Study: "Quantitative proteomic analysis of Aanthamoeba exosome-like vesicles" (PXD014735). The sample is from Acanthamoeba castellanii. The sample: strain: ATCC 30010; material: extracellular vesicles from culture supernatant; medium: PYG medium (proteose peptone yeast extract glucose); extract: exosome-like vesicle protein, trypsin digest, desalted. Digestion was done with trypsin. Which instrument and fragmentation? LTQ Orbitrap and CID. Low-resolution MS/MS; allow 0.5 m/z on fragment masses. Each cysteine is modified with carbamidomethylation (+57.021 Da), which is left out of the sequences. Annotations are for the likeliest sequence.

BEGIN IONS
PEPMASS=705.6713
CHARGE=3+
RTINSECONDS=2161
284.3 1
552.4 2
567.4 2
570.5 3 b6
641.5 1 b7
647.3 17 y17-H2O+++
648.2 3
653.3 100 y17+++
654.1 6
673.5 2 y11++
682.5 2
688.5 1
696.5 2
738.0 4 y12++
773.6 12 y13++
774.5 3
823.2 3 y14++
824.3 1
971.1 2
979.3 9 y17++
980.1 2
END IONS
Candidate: SAPNTVAECNIYLDPHSAR
Certainty: 90%
Chemical formula: C89H139N27O31S; Calculated mass: 2113.9851 Da; Mass error: +3.3 ppm; Bond coverage: 5 of 18; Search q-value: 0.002; Protein's organism: Acanthamoeba castellanii; Precursor neutral mass: 2113.992 Da; Specificity: one end was not made by the enzyme; Stretches of unproven order: S1-A2, P3-T5, C9-R19